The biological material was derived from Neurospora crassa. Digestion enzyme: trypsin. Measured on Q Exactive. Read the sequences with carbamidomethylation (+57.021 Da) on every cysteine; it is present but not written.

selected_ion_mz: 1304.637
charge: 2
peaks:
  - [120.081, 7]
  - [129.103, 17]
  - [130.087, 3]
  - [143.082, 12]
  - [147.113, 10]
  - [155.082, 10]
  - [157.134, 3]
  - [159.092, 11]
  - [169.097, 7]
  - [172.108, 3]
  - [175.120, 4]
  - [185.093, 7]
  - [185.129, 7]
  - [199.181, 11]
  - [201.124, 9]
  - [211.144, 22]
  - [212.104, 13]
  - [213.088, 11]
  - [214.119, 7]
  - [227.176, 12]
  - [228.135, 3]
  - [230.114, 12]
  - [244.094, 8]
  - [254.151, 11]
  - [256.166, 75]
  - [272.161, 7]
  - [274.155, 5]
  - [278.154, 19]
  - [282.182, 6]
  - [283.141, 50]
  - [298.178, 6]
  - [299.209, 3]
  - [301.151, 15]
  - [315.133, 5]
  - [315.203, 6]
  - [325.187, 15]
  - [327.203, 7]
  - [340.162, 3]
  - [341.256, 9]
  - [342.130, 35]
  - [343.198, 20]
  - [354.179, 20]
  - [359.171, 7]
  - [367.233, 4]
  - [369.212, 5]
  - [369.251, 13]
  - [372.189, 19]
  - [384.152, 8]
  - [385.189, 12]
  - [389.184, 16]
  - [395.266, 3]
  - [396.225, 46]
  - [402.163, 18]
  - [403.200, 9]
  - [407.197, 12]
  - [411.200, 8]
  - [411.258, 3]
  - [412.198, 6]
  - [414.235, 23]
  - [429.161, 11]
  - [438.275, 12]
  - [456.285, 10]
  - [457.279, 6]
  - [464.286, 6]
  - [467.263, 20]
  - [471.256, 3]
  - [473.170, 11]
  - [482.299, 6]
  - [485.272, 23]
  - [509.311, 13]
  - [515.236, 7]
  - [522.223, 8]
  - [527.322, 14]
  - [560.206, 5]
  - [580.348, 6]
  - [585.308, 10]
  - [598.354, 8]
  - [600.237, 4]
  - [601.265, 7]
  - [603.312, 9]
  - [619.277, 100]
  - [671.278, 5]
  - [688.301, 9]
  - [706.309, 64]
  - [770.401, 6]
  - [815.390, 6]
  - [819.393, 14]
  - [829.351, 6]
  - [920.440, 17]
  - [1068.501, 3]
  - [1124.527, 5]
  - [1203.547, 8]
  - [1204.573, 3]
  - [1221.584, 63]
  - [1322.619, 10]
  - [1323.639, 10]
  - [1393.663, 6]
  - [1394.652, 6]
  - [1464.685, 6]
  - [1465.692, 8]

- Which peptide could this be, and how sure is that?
  AAIISAAGDSTWAATPGFTLSPDEMK [very strong, 99%]

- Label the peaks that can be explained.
  619.277 [y5+]; 256.166 [b3+]; 706.309 [y6+]; 1221.584 [y11+]; 342.130 [internal PDE]; 343.198 [internal ISAA]; 278.154 [y2+]; 920.440 [y8+]; 129.103 [y1-H2O+]; 389.184 [y3-H2O+]; 819.393 [y7+]; 527.322 [b6+]; 369.251 [b4+]; 212.104 [internal SAA-H2O]; 509.311 [b6-H2O+]; 227.176 [internal II]; 407.197 [y3+]; 143.082 [b2+]; 438.275 [b5-H2O+]; 230.114 [internal SAA]; 199.181 [internal II-CO]; 429.161 [internal SPDE]; 254.151 [internal ISA-H2O]; 213.088 [internal PD]; 473.170 [internal PDEM]; 159.092 [imm W]; 155.082 [internal PG]; 147.113 [y1+]; 456.285 [b5+]; 1322.619 [y12+]; 688.301 [y6-H2O+]; 403.200 [internal TPGF]; 603.312 [internal PGFTLS]; 341.256 [a4+]; 201.124 [internal IS]; 598.354 [b7+]; 522.223 [y4+]; 244.094 [internal AGD]; 185.093 [internal SP]; 601.265 [y5-H2O+]; 185.129 [internal AI]; 120.081 [imm F]; 359.171 [internal TWA]; 272.161 [internal ISA]; 298.178 [internal LSP]; 770.401 [b9+]; 580.348 [b7-H2O+]; 1393.663 [y13+]; 315.133 [internal AAGD]; 1124.527 [y10+]; 130.087 [y1-NH3+]; 157.134 [internal AI-CO]

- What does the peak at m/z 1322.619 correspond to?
  For m/z 1322.619, the assignment is y12+: the last 12 residues (TPGFTLSPDEMK), charge 1+.